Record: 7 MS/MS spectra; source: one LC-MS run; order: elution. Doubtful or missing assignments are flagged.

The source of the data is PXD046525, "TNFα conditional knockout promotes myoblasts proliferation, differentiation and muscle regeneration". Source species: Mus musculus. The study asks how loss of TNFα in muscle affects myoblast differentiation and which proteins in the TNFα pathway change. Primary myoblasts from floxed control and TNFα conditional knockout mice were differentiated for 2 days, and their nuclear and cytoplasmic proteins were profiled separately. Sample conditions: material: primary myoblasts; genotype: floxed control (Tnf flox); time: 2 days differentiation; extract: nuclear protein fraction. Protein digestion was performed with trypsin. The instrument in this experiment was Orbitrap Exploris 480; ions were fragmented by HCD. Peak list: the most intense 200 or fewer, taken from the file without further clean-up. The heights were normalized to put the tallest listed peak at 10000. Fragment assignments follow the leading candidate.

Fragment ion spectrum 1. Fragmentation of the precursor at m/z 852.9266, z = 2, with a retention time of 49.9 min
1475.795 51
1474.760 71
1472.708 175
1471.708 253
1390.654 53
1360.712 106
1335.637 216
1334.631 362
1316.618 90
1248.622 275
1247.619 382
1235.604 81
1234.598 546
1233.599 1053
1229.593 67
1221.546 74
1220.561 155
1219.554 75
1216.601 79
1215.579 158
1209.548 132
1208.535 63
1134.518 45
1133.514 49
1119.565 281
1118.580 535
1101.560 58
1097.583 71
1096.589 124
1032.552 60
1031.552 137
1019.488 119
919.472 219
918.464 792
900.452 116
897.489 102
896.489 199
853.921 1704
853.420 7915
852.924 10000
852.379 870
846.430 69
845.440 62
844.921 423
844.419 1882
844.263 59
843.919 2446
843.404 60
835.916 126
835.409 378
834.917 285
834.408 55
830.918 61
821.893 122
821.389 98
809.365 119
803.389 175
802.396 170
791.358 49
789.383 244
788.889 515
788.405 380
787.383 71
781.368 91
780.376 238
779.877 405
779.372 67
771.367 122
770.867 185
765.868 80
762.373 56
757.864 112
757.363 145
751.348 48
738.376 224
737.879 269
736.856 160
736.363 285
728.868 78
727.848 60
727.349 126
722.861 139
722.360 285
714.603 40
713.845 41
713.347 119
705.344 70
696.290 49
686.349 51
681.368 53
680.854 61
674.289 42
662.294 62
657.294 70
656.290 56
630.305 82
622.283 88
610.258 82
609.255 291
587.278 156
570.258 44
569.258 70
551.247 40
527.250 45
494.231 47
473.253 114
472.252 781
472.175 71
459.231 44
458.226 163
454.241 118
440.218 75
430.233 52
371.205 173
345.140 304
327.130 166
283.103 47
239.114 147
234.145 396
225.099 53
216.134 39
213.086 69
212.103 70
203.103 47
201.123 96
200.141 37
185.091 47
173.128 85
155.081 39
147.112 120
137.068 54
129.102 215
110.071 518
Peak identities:
147.112,y1 +K
234.145,y2 +S
371.205,y3 +H
472.252,y4 +T
587.278,y5 +D
686.349,y6 +V
896.489,y8 +PL
1096.589,y10 +SL
1247.619,y11 +E[+21.9819]
1360.712,y12 +L
680.854,y12^2
1474.760,y13 +N
737.879,y13^2
788.405,y14^2 +T
345.140,b3 +ETN
458.226,b4 +L
609.255,b5 +E[+21.9819]
696.290,b6 +S
809.365,b7 +L
1019.488,b9 +PL
1118.580,b10 +V
1233.599,b11 +D
1334.631,b12 +T
1471.708,b13 +H
736.363,b13^2
779.877,b14^2 +S
129.102,y1-H2O
216.134,y2-H2O
454.241,y4-H2O
569.258,y5-H2O
1229.593,y11-H2O
728.868,y13-H2O^2
213.086,b2-H2O
327.130,b3-H2O
440.218,b4-H2O
791.358,b7-H2O
1101.560,b10-NH3
1215.579,b11-H2O
1316.618,b12-H2O
727.349,b13-H2O^2
770.867,b14-H2O^2
203.103,a2
430.233,a4
781.368,a7
843.919,precursor-H2O^2
852.924,precursor^2
173.128,internal SL-CO
201.123,internal SL
225.099,internal HS
239.114,internal TH
110.071,imm. H
459.231,b4 iso1
473.253,y4 iso1
570.258,y5-H2O iso1
610.258,b5 iso1
727.848,b13-H2O^2 iso1
738.376,y13^2 iso1
771.367,b14-H2O^2 iso1
780.376,b14^2 iso1
844.419,precursor-H2O^2 iso1
844.921,precursor-H2O^2 iso2
853.420,precursor^2 iso1
853.921,precursor^2 iso2
897.489,y8 iso1
1097.583,y10 iso1
1234.598,b11 iso1
1235.604,b11 iso2
1248.622,y11 iso1
1335.637,b12 iso1
1472.708,b13 iso1
Call: ETNLESLPLVDTHSK and a sodium ion in place of a proton (+21.982 Da), position not fixed by the fragments [90%]
Species: Mus musculus; Neutral mass: 1703.839 Da

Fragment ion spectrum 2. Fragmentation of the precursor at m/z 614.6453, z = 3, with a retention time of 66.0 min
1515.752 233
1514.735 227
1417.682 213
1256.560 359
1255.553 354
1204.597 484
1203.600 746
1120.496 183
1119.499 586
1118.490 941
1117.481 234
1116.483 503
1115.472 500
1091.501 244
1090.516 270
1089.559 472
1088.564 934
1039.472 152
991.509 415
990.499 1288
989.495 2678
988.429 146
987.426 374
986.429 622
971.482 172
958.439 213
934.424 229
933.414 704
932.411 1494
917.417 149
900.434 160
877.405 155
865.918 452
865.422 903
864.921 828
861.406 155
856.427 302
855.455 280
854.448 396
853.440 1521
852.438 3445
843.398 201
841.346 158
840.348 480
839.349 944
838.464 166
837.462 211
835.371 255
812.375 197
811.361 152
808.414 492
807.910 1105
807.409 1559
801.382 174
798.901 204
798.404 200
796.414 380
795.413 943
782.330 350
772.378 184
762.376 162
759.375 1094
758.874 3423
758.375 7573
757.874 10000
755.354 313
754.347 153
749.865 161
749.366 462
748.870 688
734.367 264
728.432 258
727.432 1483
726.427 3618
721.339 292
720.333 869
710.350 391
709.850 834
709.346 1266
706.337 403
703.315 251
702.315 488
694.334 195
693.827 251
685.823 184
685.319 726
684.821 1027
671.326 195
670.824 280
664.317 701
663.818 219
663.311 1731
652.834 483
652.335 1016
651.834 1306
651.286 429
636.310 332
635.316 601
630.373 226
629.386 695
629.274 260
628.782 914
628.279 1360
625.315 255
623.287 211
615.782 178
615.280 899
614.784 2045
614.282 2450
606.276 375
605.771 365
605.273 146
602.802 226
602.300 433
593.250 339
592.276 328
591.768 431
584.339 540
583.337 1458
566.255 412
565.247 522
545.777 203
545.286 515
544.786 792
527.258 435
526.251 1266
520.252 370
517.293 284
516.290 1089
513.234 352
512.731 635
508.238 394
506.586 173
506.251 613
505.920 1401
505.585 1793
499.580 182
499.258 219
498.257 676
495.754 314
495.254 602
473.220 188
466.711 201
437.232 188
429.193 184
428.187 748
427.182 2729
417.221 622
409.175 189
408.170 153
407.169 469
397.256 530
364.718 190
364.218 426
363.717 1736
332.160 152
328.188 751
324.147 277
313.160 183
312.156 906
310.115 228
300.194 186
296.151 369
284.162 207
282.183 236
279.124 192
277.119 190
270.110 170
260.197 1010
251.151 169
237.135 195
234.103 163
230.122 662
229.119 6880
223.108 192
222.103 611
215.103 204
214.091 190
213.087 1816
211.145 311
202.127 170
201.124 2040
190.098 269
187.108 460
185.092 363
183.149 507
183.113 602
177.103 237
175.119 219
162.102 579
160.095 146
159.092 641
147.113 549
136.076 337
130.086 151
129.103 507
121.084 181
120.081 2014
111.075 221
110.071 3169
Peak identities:
147.113,y1 +K
260.197,y2 +L
397.256,y3 +H
583.337,y4 +W
795.413,y6 +PD
852.438,y7 +G
989.495,y8 +H
495.254,y8^2
1088.564,y9 +V
544.786,y9^2
1203.600,y10 +D
602.300,y10^2
651.834,y11^2 +V
1417.682,y12 +D
709.346,y12^2
1514.735,y13 +P
757.874,y13^2
505.585,y13^3
807.409,y14^2 +V
864.921,y15^2 +D
229.119,b2 +ID
328.188,b3 +V
129.103,y1-H2O
130.086,y1-NH3
971.482,y8-H2O
748.870,y13-H2O^2
798.404,y14-H2O^2
201.124,a2
300.194,a3
185.092,internal PD-CO
187.108,internal DV-CO
213.087,internal PD
215.103,internal DV
237.135,internal VH
251.151,internal HL
270.110,internal GPD
296.151,internal WH-CO
312.156,internal DVP
324.147,internal WH
407.169,internal HGPD
427.182,internal DVPD
437.232,internal WHL
526.251,internal PDVDV
663.311,internal PDVDVH
110.071,imm. H
159.092,imm. W
111.075,imm. H iso1
160.095,imm. W iso1
202.127,a2 iso1
214.091,internal PD iso1
230.122,b2 iso1
313.160,internal DVP iso1
408.170,internal HGPD iso1
428.187,internal DVPD iso1
429.193,internal DVPD iso2
495.754,y8^2 iso1
505.920,y13^3 iso1
506.251,y13^3 iso2
506.586,y13^3 iso3
527.258,internal PDVDV iso1
545.286,y9^2 iso1
584.339,y4 iso1
602.802,y10^2 iso1
652.335,y11^2 iso1
652.834,y11^2 iso2
664.317,internal PDVDVH iso1
709.850,y12^2 iso1
710.350,y12^2 iso2
749.366,y13-H2O^2 iso1
749.865,y13-H2O^2 iso2
758.375,y13^2 iso1
758.874,y13^2 iso2
759.375,y13^2 iso3
796.414,y6 iso1
798.901,y14-H2O^2 iso1
807.910,y14^2 iso1
808.414,y14^2 iso2
853.440,y7 iso1
854.448,y7 iso2
855.455,y7 iso3
865.422,y15^2 iso1
865.918,y15^2 iso2
990.499,y8 iso1
991.509,y8 iso2
1089.559,y9 iso1
1204.597,y10 iso1
Call: IDVPDVDVHGPDWHLK [99%]
Species: Mus musculus; Neutral mass: 1840.914 Da

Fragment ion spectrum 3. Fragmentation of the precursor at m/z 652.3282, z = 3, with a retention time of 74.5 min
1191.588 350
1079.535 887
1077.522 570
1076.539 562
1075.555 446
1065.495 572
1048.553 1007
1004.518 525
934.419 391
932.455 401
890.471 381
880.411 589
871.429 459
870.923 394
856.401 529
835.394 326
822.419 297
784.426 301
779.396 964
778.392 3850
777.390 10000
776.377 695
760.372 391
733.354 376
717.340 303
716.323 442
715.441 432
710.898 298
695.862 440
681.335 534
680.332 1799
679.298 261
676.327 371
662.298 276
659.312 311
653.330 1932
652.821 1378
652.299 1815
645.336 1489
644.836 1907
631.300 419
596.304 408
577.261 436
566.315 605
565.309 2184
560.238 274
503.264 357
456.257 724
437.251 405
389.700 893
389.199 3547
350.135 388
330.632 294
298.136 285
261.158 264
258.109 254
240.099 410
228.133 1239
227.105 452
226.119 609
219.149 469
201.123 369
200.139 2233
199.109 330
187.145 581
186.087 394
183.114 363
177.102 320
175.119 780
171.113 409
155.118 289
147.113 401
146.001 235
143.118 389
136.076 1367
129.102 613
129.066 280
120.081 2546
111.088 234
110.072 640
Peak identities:
175.119,y1 +R
437.251,y3 +VY
565.309,y4 +Q
680.332,y5 +N[+0.9840]
777.390,y6 +P
389.199,y6^2
890.471,y7 +L
1004.518,y8 +N
1075.555,y9 +A
228.133,b2 +NL
577.261,b5 +EGY
676.327,b6 +V
733.354,b7 +G
880.411,b8 +F
1065.495,b10 +AN
760.372,y6-NH3
560.238,b5-NH3
659.312,b6-NH3
716.323,b7-NH3
934.419,b9-NH3
200.139,a2
186.087,internal AN
350.135,internal EGY
120.081,imm. F
136.076,imm. Y
389.700,y6^2 iso1
566.315,y4 iso1
681.335,y5 iso1
778.392,y6 iso1
779.396,y6 iso2
Call: NLEGYVGFANLPN[+0.9840]QVYR [99%]
Species: Mus musculus; Neutral mass: 1953.963 Da

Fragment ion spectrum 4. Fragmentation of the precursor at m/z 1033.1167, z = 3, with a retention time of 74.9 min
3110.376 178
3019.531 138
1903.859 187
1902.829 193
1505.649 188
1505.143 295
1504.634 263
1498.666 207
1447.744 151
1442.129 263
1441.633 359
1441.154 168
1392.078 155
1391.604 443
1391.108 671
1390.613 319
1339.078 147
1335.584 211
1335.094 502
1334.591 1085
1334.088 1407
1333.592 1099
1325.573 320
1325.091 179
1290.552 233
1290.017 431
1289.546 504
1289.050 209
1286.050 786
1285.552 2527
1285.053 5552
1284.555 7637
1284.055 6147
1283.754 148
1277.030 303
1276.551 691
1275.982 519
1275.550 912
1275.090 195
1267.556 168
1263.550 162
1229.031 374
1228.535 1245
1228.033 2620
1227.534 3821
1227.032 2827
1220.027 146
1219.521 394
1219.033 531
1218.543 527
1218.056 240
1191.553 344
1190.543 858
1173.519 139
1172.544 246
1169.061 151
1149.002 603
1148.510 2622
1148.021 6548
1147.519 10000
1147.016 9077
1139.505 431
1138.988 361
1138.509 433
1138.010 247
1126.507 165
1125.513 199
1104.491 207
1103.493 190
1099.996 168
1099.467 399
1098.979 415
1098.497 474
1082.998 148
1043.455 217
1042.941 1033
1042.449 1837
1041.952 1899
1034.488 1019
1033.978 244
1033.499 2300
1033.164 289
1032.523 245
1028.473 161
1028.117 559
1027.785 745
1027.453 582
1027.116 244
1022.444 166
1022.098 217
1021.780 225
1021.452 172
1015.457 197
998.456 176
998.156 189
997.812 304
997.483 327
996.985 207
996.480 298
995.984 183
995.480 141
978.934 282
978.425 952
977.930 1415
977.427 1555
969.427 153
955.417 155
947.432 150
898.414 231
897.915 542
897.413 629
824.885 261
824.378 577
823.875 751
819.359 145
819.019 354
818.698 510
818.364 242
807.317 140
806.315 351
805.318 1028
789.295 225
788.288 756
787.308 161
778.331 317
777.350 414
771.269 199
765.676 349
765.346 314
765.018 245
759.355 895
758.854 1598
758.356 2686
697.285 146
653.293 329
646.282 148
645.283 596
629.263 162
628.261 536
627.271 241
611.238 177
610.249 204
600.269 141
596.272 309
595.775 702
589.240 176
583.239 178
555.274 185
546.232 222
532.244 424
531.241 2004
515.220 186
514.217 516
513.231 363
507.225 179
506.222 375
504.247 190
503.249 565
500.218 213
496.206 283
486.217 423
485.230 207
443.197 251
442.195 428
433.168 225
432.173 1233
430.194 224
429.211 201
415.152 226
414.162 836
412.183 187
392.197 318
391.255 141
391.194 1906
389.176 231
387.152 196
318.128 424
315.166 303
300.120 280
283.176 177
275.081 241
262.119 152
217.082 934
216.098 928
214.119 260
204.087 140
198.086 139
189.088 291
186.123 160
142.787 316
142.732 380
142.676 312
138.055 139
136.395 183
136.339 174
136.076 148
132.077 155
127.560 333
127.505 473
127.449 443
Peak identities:
391.194,y3 +SRE
506.222,y4 +D
777.350,y6 +RD
389.176,y6^2
546.232,y9^2 +QAD
1190.543,y10 +V
595.775,y10^2
653.293,y11^2 +D
758.356,y13^2 +PL
823.875,y14^2 +M
897.413,y15^2 +F
977.427,y16^2 +C[+57.0215]
1041.952,y17^2 +E
1098.497,y18^2 +I
1147.016,y19^2 +P
1227.032,y20^2 +C[+57.0215]
1284.055,y21^2 +N
1333.592,y22^2 +V
1390.613,y23^2 +N
1498.666,y25^2 +N[+0.9840]T
217.082,b2 +TN[+0.9840]
318.128,b3 +T
432.173,b4 +N
531.241,b5 +V
645.283,b6 +N
805.318,b7 +C[+57.0215]
1015.457,b9 +PI
1172.544,y10-H2O
1173.519,y10-NH3
1138.010,y19-H2O^2
1138.509,y19-NH3^2
1275.550,y21-NH3^2
1325.091,y22-NH3^2
300.120,b3-H2O
414.162,b4-H2O
415.152,b4-NH3
513.231,b5-H2O
514.217,b5-NH3
627.271,b6-H2O
628.261,b6-NH3
787.308,b7-H2O
788.288,b7-NH3
189.088,a2
503.249,a5
1027.116,precursor-H2O^3
1027.453,precursor-NH3^3
186.123,internal NV-CO
198.086,internal TN-H2O
214.119,internal NV
216.098,internal TN
275.081,internal NC[+57.0215]
315.166,internal TNV
429.211,internal TNVN
430.194,internal N[+0.9840]TNV
500.218,internal C[+57.0215]PIE
778.331,internal PIEC[+57.0215]FM
392.197,y3 iso1
507.225,y4 iso1
515.220,b5-NH3 iso1
532.244,b5 iso1
596.272,y10^2 iso1
629.263,b6-NH3 iso1
646.282,b6 iso1
758.854,y13^2 iso1
759.355,y13^2 iso2
789.295,b7-NH3 iso1
806.315,b7 iso1
807.317,b7 iso2
824.378,y14^2 iso1
824.885,y14^2 iso2
897.915,y15^2 iso1
898.414,y15^2 iso2
977.930,y16^2 iso1
978.425,y16^2 iso2
978.934,y16^2 iso3
1027.785,precursor-NH3^3 iso1
1028.117,precursor-NH3^3 iso2
1042.449,y17^2 iso1
1147.519,y19^2 iso1
1148.021,y19^2 iso2
1191.553,y10 iso1
1227.534,y20^2 iso1
1228.033,y20^2 iso2
1228.535,y20^2 iso3
1284.555,y21^2 iso1
1285.053,y21^2 iso2
1285.552,y21^2 iso3
1334.088,y22^2 iso1
1334.591,y22^2 iso2
1335.094,y22^2 iso3
1391.108,y23^2 iso1
1391.604,y23^2 iso2
Call: TN[+0.9840]TNVNC[+57.0215]PIEC[+57.0215]FMPLDVQADRDDSRE [80%]
Neutral mass: 3096.328 Da

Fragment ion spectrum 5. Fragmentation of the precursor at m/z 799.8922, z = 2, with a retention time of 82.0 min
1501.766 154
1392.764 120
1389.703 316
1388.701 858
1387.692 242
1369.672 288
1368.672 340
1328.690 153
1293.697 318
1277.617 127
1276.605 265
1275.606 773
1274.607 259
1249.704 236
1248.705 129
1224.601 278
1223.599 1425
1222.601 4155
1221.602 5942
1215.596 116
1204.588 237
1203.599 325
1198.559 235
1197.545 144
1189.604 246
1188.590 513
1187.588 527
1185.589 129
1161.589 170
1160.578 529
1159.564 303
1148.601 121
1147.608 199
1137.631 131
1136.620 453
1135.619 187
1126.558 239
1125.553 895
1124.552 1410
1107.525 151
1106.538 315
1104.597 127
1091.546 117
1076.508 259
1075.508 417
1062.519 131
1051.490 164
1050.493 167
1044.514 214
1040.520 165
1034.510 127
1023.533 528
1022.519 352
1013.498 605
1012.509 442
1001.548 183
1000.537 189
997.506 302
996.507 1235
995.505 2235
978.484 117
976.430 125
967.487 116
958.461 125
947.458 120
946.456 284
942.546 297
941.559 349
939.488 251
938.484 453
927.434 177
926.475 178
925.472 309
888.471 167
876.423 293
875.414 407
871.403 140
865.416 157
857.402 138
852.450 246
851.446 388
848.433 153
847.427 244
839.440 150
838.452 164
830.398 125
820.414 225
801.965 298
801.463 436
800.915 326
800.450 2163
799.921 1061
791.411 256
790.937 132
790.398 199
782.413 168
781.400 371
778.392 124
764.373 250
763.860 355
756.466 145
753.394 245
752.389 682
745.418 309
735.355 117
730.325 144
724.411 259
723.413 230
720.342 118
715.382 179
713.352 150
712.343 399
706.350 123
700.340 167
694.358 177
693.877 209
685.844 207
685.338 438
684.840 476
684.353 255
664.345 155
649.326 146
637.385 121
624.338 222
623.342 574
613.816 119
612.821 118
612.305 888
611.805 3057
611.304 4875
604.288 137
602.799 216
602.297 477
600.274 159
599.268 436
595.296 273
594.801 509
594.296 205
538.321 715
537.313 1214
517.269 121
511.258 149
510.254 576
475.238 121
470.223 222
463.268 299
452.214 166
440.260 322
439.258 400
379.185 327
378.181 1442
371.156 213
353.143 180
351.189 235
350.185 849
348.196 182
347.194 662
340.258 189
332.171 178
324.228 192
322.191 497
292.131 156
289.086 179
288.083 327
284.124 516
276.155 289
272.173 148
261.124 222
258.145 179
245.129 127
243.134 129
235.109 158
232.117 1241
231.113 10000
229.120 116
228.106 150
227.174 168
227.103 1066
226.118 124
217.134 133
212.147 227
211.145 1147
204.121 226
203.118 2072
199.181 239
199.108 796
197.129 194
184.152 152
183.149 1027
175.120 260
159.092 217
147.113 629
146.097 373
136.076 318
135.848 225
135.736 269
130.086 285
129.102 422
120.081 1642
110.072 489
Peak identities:
147.113,y1 +K
276.155,y2 +E
347.194,y3 +A
510.254,y4 +Y
623.342,y5 +L
752.389,y6 +E
851.446,y7 +V
938.484,y8 +S
995.505,y9 +G
1124.552,y10 +E
1221.602,y11 +P
611.304,y11^2
1368.672,y12 +F
684.840,y12^2
231.113,b2 +[+26.0157]-FG
378.181,b3 +F
475.238,b4 +P
129.102,y1-H2O
130.086,y1-NH3
258.145,y2-H2O
735.355,y6-NH3
978.484,y9-NH3
1106.538,y10-H2O
1107.525,y10-NH3
1203.599,y11-H2O
602.297,y11-H2O^2
730.325,b7-H2O
146.097,a1
203.118,a2
350.185,a3
199.108,internal PE-CO
217.134,internal FP-CO
227.103,internal PE
229.120,internal VE
235.109,internal YA
243.134,internal EL
245.129,internal FP
284.124,internal PEG
371.156,internal PEGS
470.223,internal PEGSV
599.268,internal PEGSVE
120.081,imm. F
136.076,imm. Y
204.121,a2 iso1
228.106,internal PE iso1
232.117,b2 iso1
348.196,y3 iso1
351.189,a3 iso1
379.185,b3 iso1
511.258,y4 iso1
600.274,internal PEGSVE iso1
602.799,y11-H2O^2 iso1
611.805,y11^2 iso1
612.305,y11^2 iso2
685.338,y12^2 iso1
685.844,y12^2 iso2
753.394,y6 iso1
852.450,y7 iso1
939.488,y8 iso1
996.507,y9 iso1
997.506,y9 iso2
1125.553,y10 iso1
1126.558,y10 iso2
1222.601,y11 iso1
1223.599,y11 iso2
1224.601,y11 iso3
1369.672,y12 iso1
Call: [+26.0157]-FGFPEGSVELYAEK [85%]
Species: Mus musculus; Neutral mass: 1597.770 Da

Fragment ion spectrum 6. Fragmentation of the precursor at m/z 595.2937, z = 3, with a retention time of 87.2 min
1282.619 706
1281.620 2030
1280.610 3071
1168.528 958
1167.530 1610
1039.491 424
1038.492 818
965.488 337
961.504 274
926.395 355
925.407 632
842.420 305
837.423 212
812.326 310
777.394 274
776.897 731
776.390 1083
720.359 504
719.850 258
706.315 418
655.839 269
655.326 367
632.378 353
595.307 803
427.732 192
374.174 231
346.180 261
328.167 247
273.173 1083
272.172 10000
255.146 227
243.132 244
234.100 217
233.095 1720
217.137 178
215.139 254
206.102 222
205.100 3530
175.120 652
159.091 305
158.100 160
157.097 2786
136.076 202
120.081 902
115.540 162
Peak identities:
175.120,y1 +R
272.172,y2 +P
706.315,y6
719.850,y12^2
776.390,y13^2 +L
233.095,b2 +TM
346.180,b3 +L
837.423,b7
255.146,y2-NH3
328.167,b3-H2O
205.100,a2
120.081,imm. F
206.102,a2 iso1
234.100,b2 iso1
273.173,y2 iso1
776.897,y13^2 iso1
777.394,y13^2 iso2
Call: TMLELINQLDGFDPR + a sodium ion in place of a proton (+21.982 Da) (site open) [90%]
Species: Mus musculus; Neutral mass: 1782.859 Da

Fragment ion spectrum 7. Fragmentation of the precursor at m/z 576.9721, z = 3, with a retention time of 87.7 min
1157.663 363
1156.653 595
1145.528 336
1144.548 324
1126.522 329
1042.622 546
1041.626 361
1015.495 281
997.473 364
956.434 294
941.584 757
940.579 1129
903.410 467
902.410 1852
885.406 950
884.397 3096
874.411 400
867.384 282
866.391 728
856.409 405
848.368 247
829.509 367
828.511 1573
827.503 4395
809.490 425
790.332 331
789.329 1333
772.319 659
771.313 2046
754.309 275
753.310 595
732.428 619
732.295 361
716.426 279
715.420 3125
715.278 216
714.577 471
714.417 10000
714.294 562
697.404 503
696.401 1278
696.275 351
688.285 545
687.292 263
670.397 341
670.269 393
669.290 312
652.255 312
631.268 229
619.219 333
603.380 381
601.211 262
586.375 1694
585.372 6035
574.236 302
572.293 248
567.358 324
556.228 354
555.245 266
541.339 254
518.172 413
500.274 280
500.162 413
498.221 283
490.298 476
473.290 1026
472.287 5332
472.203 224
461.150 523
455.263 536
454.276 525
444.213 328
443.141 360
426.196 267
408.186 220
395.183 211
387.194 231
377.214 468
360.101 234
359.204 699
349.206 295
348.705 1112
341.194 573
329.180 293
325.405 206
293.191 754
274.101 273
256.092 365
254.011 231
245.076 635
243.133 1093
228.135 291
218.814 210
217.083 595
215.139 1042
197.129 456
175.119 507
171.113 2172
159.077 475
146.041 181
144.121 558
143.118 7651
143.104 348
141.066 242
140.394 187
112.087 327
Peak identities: no assignments
Call: unidentified
Neutral mass: 1727.894 Da